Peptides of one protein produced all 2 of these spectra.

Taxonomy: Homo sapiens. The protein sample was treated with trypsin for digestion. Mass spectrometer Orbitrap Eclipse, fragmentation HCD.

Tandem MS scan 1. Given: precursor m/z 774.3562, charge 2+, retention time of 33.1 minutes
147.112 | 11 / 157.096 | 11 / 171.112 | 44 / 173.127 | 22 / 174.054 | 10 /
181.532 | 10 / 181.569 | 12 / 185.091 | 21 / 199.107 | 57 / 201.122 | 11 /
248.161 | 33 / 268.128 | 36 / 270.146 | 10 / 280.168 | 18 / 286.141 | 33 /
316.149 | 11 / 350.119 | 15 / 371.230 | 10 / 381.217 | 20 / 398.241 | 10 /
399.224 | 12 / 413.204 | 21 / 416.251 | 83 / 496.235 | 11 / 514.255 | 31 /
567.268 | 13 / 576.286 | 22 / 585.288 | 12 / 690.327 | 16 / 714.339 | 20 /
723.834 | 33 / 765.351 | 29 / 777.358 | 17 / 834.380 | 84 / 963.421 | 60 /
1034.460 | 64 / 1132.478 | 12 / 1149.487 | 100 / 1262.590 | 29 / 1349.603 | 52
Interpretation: TPSLDAEGSNC(cam)PATK 99%
Fragment matches: 147.112 [y1+]; 248.161 [y2+]; 416.251 [y4+]; 576.286 [y5+]; 690.327 [y6+]; 777.358 [y7+]; 834.380 [y8+]; 963.421 [y9+]; 1034.460 [y10+]; 1149.487 [y11+]; 1349.603 [y13+]; 723.834 [y14++]; 199.107 [b2+]; 286.141 [b3+]; 399.224 [b4+]; 514.255 [b5+]; 585.288 [b6+]; 714.339 [b7+]; 398.241 [y4-H2O+]; 268.128 [b3-H2O+]; 381.217 [b4-H2O+]; 496.235 [b5-H2O+]; 171.112 [a2+]; 371.230 [a4+]; 765.351 [prec-H2O++]; 157.096 [internal-PS-CO]; 173.127 [internal-SL-CO]; 185.091 [internal-PS]; 201.122 [internal-SL]; 270.146 [internal-PAT]; 316.149 [internal-SLD]; 413.204 [internal-PSLD]

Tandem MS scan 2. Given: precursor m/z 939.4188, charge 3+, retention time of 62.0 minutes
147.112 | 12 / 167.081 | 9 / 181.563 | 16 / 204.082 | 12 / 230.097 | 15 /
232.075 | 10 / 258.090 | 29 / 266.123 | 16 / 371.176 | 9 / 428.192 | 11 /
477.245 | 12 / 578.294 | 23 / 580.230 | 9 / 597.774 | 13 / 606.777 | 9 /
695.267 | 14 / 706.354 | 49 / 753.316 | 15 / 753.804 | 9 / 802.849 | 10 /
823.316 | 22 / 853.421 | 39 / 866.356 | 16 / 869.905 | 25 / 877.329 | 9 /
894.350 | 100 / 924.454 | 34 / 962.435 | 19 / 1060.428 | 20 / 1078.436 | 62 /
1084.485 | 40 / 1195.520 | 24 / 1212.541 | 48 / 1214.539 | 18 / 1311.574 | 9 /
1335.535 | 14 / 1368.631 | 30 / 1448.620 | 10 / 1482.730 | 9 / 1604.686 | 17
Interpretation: HQGPC(cam)DQAPSPC(cam)LGVQC(cam)AFGATC(cam)AVK 99%
Fragment matches: 147.112 [y1+]; 477.245 [y4+]; 578.294 [y5+]; 706.354 [y7+]; 853.421 [y8+]; 924.454 [y9+]; 1084.485 [y10+]; 1212.541 [y11+]; 606.777 [y11++]; 1368.631 [y13+]; 869.905 [y16++]; 266.123 [b2+]; 580.230 [b5+]; 823.316 [b7+]; 894.350 [b8+]; 1078.436 [b10+]; 1335.535 [b12+]; 1448.620 [b13+]; 753.316 [b14++]; 1604.686 [b15+]; 802.849 [b15++]; 1195.520 [y11-NH3+]; 597.774 [y11-H2O++]; 877.329 [b8-NH3+]; 1060.428 [b10-H2O+]; 866.356 [a8+]; 204.082 [internal-C(cam)A-CO]; 230.097 [internal-PC(cam)-CO]; 232.075 [internal-C(cam)A]; 258.090 [internal-PC(cam)]; 371.176 [internal-PC(cam)L]; 428.192 [internal-PC(cam)LG]

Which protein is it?
Agrin (AGRN, O00468).